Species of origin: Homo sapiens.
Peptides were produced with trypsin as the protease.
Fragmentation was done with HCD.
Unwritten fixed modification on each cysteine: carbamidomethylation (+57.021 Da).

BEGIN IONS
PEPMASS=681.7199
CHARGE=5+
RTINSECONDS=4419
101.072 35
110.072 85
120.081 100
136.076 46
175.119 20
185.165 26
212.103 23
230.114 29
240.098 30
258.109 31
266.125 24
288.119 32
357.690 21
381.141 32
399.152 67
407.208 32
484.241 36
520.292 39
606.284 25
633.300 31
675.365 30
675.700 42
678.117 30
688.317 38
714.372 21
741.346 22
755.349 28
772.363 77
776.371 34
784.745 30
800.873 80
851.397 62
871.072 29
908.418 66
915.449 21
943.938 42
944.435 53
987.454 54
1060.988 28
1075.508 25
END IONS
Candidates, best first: {"QETGIAGHPTYQFSANTGPAHYMTEGHLTMR with an M+1 precursor": 0.90}
Mods: none | Elemental formula: C147H219N43O47S2 | Calculated monoisotopic mass: 3402.5510 Da | Observed mass: 3403.563 Da (M+1 peak) | Stretches of unproven order: Q1-E2, T3-Q12, P19-A20, H21-Y22, M23-E25, G26-H27, T29-M30
Matched peaks:
a1: 101.072
H immonium: 110.072
F immonium: 120.081
Y immonium: 136.076
y1: 175.119
a2: 230.114
b2-H2O: 240.098
b2: 258.109
internal AGH: 266.125
internal ETG: 288.119
y6++: 357.690
b4-NH3: 399.152
y3: 407.208
y4: 520.292
b12-H2O++: 633.300
parent-NH3^5: 678.117
y11++: 688.317
y6: 714.372
y13++: 772.363
b8-H2O: 776.371
y14++: 800.873
y15++: 851.397
y16++: 908.418
y17++: 943.938
y17++ 13C: 944.435
y18++: 987.454
y19++: 1060.988
y9: 1075.508